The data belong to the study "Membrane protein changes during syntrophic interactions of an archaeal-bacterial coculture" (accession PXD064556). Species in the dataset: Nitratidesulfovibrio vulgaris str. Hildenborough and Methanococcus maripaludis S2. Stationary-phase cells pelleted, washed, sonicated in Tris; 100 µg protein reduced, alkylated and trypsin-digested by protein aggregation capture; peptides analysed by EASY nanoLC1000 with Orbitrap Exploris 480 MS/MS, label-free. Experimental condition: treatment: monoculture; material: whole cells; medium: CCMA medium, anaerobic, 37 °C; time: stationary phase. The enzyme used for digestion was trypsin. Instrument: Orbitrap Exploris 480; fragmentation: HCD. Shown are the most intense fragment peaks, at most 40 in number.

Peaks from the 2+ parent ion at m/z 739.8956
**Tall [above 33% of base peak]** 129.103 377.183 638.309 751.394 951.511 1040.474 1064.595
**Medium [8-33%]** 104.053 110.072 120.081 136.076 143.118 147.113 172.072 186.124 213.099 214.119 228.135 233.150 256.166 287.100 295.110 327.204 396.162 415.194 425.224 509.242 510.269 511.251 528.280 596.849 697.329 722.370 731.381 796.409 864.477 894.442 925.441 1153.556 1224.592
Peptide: NGDKLSILGFGAMR, 99%
PTMs: none
Molecular formula: C64H107N19O19S
Calculated mass: 1477.7711 Da
Precursor error: +3.7 ppm
Backbone bonds with an ion: 7 of 13
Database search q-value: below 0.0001
Source protein: 4Fe-4S ferredoxin-type domain-containing protein (MMP0808, Q6LZ21)
Residues: 9-22
Taxon: Methanococcus maripaludis
Peak labels:
104.053	imm. M
120.081	imm. F
172.072	b2
287.100	b3
415.194	b4
510.269	b5-H2O
511.251	b5-NH3
528.280	b5
596.849	y11^2
638.309	y6
731.381	p-NH3^2
751.394	y7
864.477	y8
951.511	y9
1064.595	y10
Further peaks fit a co-eluting peptide: GVVAIDEVNSAFMK [z=2] - y1 147.113, b3 256.166, b4 327.204, y3 425.224, y7 796.409, y8 925.441, y9 1040.474, y10 1153.556, y11 1224.592